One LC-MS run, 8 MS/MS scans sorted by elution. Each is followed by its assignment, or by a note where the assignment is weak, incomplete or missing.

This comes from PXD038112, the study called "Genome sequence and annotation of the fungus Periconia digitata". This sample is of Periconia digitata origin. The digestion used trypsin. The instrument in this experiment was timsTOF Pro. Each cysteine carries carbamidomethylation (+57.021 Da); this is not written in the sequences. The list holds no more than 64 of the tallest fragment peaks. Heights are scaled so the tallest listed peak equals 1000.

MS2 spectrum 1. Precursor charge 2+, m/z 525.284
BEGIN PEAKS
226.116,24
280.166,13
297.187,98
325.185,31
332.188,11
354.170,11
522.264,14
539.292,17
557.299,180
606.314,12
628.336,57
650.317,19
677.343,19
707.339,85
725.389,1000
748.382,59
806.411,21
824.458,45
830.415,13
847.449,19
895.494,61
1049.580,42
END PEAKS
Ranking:
1) PGAVDTPPPAK (45%)
2) something unlisted (55%)
Measured neutral mass: 1048.553 Da
Peak labels:
BEGIN PEAKS
226.116,24 [b3]
280.166,13 [?]
297.187,98 [?]
325.185,31 [b4]
332.188,11 [?]
354.170,11 [?]
522.264,14 [?]
539.292,17 [?]
557.299,180 [?]
606.314,12 [?]
628.336,57 [?]
650.317,19 [?]
677.343,19 [?]
707.339,85 [?]
725.389,1000 [y7]
748.382,59 [?]
806.411,21 [?]
824.458,45 [y8]
830.415,13 [?]
847.449,19 [?]
895.494,61 [y9]
1049.580,42 [?]
END PEAKS

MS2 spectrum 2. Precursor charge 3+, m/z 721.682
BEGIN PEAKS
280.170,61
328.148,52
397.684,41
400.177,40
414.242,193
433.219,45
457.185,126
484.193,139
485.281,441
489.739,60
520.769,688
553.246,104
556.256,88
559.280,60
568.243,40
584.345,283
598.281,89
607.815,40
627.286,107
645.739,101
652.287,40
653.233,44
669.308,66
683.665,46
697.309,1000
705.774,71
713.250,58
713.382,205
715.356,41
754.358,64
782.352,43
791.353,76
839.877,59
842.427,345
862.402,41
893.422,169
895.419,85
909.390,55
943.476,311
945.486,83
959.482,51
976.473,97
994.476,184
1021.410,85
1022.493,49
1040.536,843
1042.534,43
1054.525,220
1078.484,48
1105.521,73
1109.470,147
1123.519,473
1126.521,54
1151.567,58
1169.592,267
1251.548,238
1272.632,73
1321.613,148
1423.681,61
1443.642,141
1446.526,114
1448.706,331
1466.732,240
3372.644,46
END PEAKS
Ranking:
1) PAEGEAAAPVTEPTEEVAAPAR (90%)
Intensity explained: 65% | Cleavages seen: 11 of 21 | From protein: PH domain-containing protein (PDIGIT_LOCUS1095, A0A9W4U303) | Taxon: Periconia digitata | Measured neutral mass: 2162.024 Da
Peak labels:
BEGIN PEAKS
280.170,61 [?]
328.148,52 [internal TEP]
397.684,41 [?]
400.177,40 [?]
414.242,193 [y4]
433.219,45 [?]
457.185,126 [?]
484.193,139 [b5]
485.281,441 [y5]
489.739,60 [?]
520.769,688 [y10²⁺]
553.246,104 [?]
556.256,88 [internal PTEEV]
559.280,60 [?]
568.243,40 [?]
584.345,283 [y6]
598.281,89 [?]
607.815,40 [?]
627.286,107 [?]
645.739,101 [?]
652.287,40 [?]
653.233,44 [?]
669.308,66 [?]
683.665,46 [?]
697.309,1000 [b8]
705.774,71 [?]
713.250,58 [?]
713.382,205 [y7]
715.356,41 [?]
754.358,64 [?]
782.352,43 [?]
791.353,76 [?]
839.877,59 [?]
842.427,345 [y8]
862.402,41 [?]
893.422,169 [b10]
895.419,85 [?]
909.390,55 [?]
943.476,311 [y9]
945.486,83 [?]
959.482,51 [?]
976.473,97 [b11-H2O]
994.476,184 [b11]
1021.410,85 [?]
1022.493,49 [?]
1040.536,843 [y10]
1042.534,43 [?]
1054.525,220 [?]
1078.484,48 [?]
1105.521,73 [b12-H2O]
1109.470,147 [?]
1123.519,473 [b12]
1126.521,54 [?]
1151.567,58 [y11-H2O]
1169.592,267 [?]
1251.548,238 [?]
1272.632,73 [?]
1321.613,148 [b14]
1423.681,61 [?]
1443.642,141 [?]
1446.526,114 [?]
1448.706,331 [y14-H2O]
1466.732,240 [y14]
3372.644,46 [?]
END PEAKS

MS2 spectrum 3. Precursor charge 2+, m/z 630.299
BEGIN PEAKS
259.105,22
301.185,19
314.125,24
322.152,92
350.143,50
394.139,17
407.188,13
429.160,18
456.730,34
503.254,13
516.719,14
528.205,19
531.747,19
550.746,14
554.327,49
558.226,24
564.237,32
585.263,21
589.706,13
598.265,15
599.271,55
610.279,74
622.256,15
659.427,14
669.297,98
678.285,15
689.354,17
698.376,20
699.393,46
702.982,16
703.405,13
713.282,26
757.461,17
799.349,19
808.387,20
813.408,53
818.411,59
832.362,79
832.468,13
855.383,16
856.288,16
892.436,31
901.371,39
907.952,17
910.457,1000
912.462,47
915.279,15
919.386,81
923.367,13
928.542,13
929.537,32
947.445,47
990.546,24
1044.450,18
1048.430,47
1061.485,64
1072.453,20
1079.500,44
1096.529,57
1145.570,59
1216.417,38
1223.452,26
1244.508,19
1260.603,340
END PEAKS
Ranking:
1) YWPDGSPGVPGK (99%)
Intensity explained: 43% | Cleavages seen: 6 of 11 | From protein: WSC domain-containing protein (PDIGIT_LOCUS10898, A0A9W4UP33) | Taxon: Periconia digitata | Measured neutral mass: 1258.583 Da
Peak labels:
BEGIN PEAKS
259.105,22 [?]
301.185,19 [y3]
314.125,24 [?]
322.152,92 [a2]
350.143,50 [b2]
394.139,17 [?]
407.188,13 [?]
429.160,18 [?]
456.730,34 [?]
503.254,13 [?]
516.719,14 [?]
528.205,19 [?]
531.747,19 [?]
550.746,14 [?]
554.327,49 [y6]
558.226,24 [?]
564.237,32 [?]
585.263,21 [?]
589.706,13 [?]
598.265,15 [?]
599.271,55 [?]
610.279,74 [?]
622.256,15 [?]
659.427,14 [?]
669.297,98 [?]
678.285,15 [?]
689.354,17 [?]
698.376,20 [y8]
699.393,46 [?]
702.982,16 [?]
703.405,13 [?]
713.282,26 [?]
757.461,17 [?]
799.349,19 [?]
808.387,20 [?]
813.408,53 [y9]
818.411,59 [?]
832.362,79 [?]
832.468,13 [?]
855.383,16 [?]
856.288,16 [?]
892.436,31 [y10-H2O]
901.371,39 [?]
907.952,17 [?]
910.457,1000 [y10]
912.462,47 [?]
915.279,15 [?]
919.386,81 [?]
923.367,13 [?]
928.542,13 [?]
929.537,32 [?]
947.445,47 [?]
990.546,24 [?]
1044.450,18 [?]
1048.430,47 [?]
1061.485,64 [?]
1072.453,20 [?]
1079.500,44 [y11-NH3]
1096.529,57 [y11]
1145.570,59 [?]
1216.417,38 [?]
1223.452,26 [?]
1244.508,19 [?]
1260.603,340 [?]
END PEAKS

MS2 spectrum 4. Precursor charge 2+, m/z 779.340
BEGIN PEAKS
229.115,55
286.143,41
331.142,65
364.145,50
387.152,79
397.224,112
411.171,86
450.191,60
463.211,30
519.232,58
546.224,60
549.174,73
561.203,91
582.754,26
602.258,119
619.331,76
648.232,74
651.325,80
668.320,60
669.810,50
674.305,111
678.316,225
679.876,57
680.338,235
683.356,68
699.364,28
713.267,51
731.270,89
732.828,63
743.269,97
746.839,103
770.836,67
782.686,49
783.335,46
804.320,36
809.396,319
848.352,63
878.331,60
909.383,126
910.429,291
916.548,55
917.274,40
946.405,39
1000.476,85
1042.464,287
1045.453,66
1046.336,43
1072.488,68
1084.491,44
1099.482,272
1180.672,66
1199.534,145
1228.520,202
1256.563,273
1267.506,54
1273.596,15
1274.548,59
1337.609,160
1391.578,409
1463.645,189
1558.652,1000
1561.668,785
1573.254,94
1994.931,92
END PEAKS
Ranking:
1) SDVGDSSTEPWIAGH (99%)
Intensity explained: 27% | Cleavages seen: 9 of 14 | From protein: beta-glucosidase (PDIGIT_LOCUS12823, A0A9W4UPB4) | Taxon: Periconia digitata | Measured neutral mass: 1556.665 Da
Peak labels:
BEGIN PEAKS
229.115,55 [?]
286.143,41 [?]
331.142,65 [?]
364.145,50 [?]
387.152,79 [internal DVGD]
397.224,112 [y4]
411.171,86 [?]
450.191,60 [?]
463.211,30 [?]
519.232,58 [?]
546.224,60 [?]
549.174,73 [?]
561.203,91 [?]
582.754,26 [?]
602.258,119 [?]
619.331,76 [?]
648.232,74 [?]
651.325,80 [?]
668.320,60 [?]
669.810,50 [?]
674.305,111 [?]
678.316,225 [y13²⁺]
679.876,57 [?]
680.338,235 [y6]
683.356,68 [?]
699.364,28 [?]
713.267,51 [?]
731.270,89 [b8-H2O]
732.828,63 [?]
743.269,97 [?]
746.839,103 [?]
770.836,67 [parent-NH3²⁺]
782.686,49 [?]
783.335,46 [?]
804.320,36 [?]
809.396,319 [y7]
848.352,63 [?]
878.331,60 [b9]
909.383,126 [?]
910.429,291 [y8]
916.548,55 [?]
917.274,40 [?]
946.405,39 [?]
1000.476,85 [?]
1042.464,287 [?]
1045.453,66 [?]
1046.336,43 [?]
1072.488,68 [?]
1084.491,44 [y10]
1099.482,272 [?]
1180.672,66 [?]
1199.534,145 [y11]
1228.520,202 [?]
1256.563,273 [y12]
1267.506,54 [?]
1273.596,15 [?]
1274.548,59 [b12]
1337.609,160 [y13-H2O]
1391.578,409 [?]
1463.645,189 [?]
1558.652,1000 [?]
1561.668,785 [?]
1573.254,94 [?]
1994.931,92 [?]
END PEAKS

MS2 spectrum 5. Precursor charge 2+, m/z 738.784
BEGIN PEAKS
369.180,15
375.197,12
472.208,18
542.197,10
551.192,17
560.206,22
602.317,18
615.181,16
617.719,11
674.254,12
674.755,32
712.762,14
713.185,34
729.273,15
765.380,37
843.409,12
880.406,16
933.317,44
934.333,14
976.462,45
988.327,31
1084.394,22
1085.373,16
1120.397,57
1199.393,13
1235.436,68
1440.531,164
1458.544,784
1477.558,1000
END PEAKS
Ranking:
1) ELDWDYINAER plus an iron(III) ion in place of three protons (+52.911 Da), site not determined (40%)
2) something unlisted (60%)
Measured neutral mass: 1475.553 Da
Peak labels:
BEGIN PEAKS
369.180,15 [?]
375.197,12 [y3]
472.208,18 [y4-NH3]
542.197,10 [?]
551.192,17 [y8-H2O²⁺]
560.206,22 [y8²⁺]
602.317,18 [y5]
615.181,16 [?]
617.719,11 [y9²⁺]
674.254,12 [y10²⁺]
674.755,32 [?]
712.762,14 [?]
713.185,34 [?]
729.273,15 [?]
765.380,37 [y6]
843.409,12 [?]
880.406,16 [?]
933.317,44 [y7]
934.333,14 [?]
976.462,45 [?]
988.327,31 [b7]
1084.394,22 [?]
1085.373,16 [?]
1120.397,57 [?]
1199.393,13 [?]
1235.436,68 [?]
1440.531,164 [?]
1458.544,784 [?]
1477.558,1000 [?]
END PEAKS

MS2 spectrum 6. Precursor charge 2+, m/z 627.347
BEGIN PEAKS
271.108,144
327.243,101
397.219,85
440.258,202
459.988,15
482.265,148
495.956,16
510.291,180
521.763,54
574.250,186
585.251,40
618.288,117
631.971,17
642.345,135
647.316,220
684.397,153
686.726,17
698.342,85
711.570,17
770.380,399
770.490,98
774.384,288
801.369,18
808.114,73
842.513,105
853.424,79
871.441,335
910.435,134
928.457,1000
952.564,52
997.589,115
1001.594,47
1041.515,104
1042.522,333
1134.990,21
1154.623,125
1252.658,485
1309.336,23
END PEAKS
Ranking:
1) VIIGTEMLQLH (99%)
Intensity explained: 37% | Cleavages seen: 5 of 10 | From protein: Cleavage and polyadenylation specificity factor subunit 2 (PDIGIT_LOCUS8262, A0A9W4UEX7) | Taxon: Periconia digitata | Measured neutral mass: 1252.679 Da
Peak labels:
BEGIN PEAKS
271.108,144 [?]
327.243,101 [?]
397.219,85 [y3]
440.258,202 [?]
459.988,15 [?]
482.265,148 [?]
495.956,16 [?]
510.291,180 [?]
521.763,54 [?]
574.250,186 [?]
585.251,40 [?]
618.288,117 [?]
631.971,17 [?]
642.345,135 [?]
647.316,220 [?]
684.397,153 [?]
686.726,17 [?]
698.342,85 [?]
711.570,17 [?]
770.380,399 [y6]
770.490,98 [?]
774.384,288 [?]
801.369,18 [?]
808.114,73 [?]
842.513,105 [?]
853.424,79 [y7-H2O]
871.441,335 [y7]
910.435,134 [y8-H2O]
928.457,1000 [y8]
952.564,52 [?]
997.589,115 [?]
1001.594,47 [?]
1041.515,104 [?]
1042.522,333 [?]
1134.990,21 [?]
1154.623,125 [y10]
1252.658,485 [?]
1309.336,23 [?]
END PEAKS

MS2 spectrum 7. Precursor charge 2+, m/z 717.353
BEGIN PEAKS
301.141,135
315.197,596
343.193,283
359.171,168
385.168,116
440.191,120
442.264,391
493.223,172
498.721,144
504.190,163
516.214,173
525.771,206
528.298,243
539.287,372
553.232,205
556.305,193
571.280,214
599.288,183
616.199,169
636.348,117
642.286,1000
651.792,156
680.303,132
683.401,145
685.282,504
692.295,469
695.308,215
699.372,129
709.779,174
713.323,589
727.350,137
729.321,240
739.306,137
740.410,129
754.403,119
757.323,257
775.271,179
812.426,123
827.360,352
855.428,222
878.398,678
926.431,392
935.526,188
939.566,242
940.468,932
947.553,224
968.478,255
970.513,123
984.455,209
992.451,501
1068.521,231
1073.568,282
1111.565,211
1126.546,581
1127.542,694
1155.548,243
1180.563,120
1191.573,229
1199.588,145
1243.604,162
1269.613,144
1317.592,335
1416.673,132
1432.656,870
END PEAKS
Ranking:
1) SAAIVNPTGEWAAF (90%)
Intensity explained: 32% | Cleavages seen: 6 of 13 | From protein: Dipeptidyl-peptidase V (PDIGIT_LOCUS10922, A0A9W4XXH6) | Taxon: Periconia digitata | Measured neutral mass: 1432.691 Da
Peak labels:
BEGIN PEAKS
301.141,135 [?]
315.197,596 [?]
343.193,283 [b4]
359.171,168 [?]
385.168,116 [internal PTGE]
440.191,120 [?]
442.264,391 [b5]
493.223,172 [?]
498.721,144 [?]
504.190,163 [?]
516.214,173 [?]
525.771,206 [?]
528.298,243 [?]
539.287,372 [?]
553.232,205 [?]
556.305,193 [b6]
571.280,214 [?]
599.288,183 [?]
616.199,169 [?]
636.348,117 [?]
642.286,1000 [internal PTGEWA]
651.792,156 [?]
680.303,132 [y6]
683.401,145 [?]
685.282,504 [?]
692.295,469 [?]
695.308,215 [?]
699.372,129 [?]
709.779,174 [?]
713.323,589 [?]
727.350,137 [?]
729.321,240 [?]
739.306,137 [?]
740.410,129 [?]
754.403,119 [b8]
757.323,257 [?]
775.271,179 [?]
812.426,123 [?]
827.360,352 [?]
855.428,222 [?]
878.398,678 [y8]
926.431,392 [?]
935.526,188 [?]
939.566,242 [?]
940.468,932 [b10]
947.553,224 [?]
968.478,255 [?]
970.513,123 [?]
984.455,209 [?]
992.451,501 [y9]
1068.521,231 [?]
1073.568,282 [?]
1111.565,211 [?]
1126.546,581 [b11]
1127.542,694 [b11 M+1]
1155.548,243 [?]
1180.563,120 [b12-NH3]
1191.573,229 [?]
1199.588,145 [?]
1243.604,162 [?]
1269.613,144 [?]
1317.592,335 [?]
1416.673,132 [?]
1432.656,870 [?]
END PEAKS

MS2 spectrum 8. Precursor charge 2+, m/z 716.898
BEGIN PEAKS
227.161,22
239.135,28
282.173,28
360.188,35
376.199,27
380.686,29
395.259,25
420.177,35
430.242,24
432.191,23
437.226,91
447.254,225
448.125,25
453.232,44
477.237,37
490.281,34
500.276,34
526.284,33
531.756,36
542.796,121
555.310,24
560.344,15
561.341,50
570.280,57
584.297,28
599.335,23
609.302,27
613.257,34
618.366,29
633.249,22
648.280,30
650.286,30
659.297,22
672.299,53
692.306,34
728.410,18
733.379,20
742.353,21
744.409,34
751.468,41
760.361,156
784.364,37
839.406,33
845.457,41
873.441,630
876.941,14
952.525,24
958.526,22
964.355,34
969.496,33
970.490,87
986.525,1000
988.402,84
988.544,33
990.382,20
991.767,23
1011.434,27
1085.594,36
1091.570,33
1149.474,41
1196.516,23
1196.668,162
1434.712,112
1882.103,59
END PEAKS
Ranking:
1) KGNTDMILIPIAF (70%)
2) something unlisted (30%)
Measured neutral mass: 1431.781 Da
Peak labels:
BEGIN PEAKS
227.161,22 [?]
239.135,28 [?]
282.173,28 [?]
360.188,35 [?]
376.199,27 [?]
380.686,29 [b7²⁺]
395.259,25 [?]
420.177,35 [?]
430.242,24 [?]
432.191,23 [?]
437.226,91 [b8²⁺]
447.254,225 [y4]
448.125,25 [?]
453.232,44 [?]
477.237,37 [?]
490.281,34 [?]
500.276,34 [?]
526.284,33 [?]
531.756,36 [?]
542.796,121 [?]
555.310,24 [?]
560.344,15 [y5]
561.341,50 [?]
570.280,57 [?]
584.297,28 [?]
599.335,23 [?]
609.302,27 [?]
613.257,34 [?]
618.366,29 [?]
633.249,22 [?]
648.280,30 [?]
650.286,30 [?]
659.297,22 [?]
672.299,53 [?]
692.306,34 [?]
728.410,18 [?]
733.379,20 [?]
742.353,21 [b7-H2O]
744.409,34 [?]
751.468,41 [?]
760.361,156 [b7]
784.364,37 [?]
839.406,33 [?]
845.457,41 [?]
873.441,630 [b8]
876.941,14 [?]
952.525,24 [?]
958.526,22 [?]
964.355,34 [?]
969.496,33 [b9-NH3]
970.490,87 [?]
986.525,1000 [b9]
988.402,84 [?]
988.544,33 [?]
990.382,20 [?]
991.767,23 [?]
1011.434,27 [?]
1085.594,36 [?]
1091.570,33 [?]
1149.474,41 [?]
1196.516,23 [?]
1196.668,162 [b11]
1434.712,112 [?]
1882.103,59 [?]
END PEAKS